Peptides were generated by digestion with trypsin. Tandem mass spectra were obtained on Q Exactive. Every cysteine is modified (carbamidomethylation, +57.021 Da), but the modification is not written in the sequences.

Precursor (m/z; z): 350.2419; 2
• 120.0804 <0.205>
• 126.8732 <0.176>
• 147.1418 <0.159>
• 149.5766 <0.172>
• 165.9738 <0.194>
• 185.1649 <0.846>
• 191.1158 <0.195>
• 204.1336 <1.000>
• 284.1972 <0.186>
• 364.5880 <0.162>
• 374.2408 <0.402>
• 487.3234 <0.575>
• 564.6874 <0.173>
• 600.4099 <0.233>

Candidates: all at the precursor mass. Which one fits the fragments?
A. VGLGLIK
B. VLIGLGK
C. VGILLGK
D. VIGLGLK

Answer B: VLIGLGK.

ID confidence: 0.99
Peak annotations: 185.16 is a2+; 204.13 is y2+; 284.20 is internal LIG; 374.24 is y4+; 487.32 is y5+; 600.41 is y6+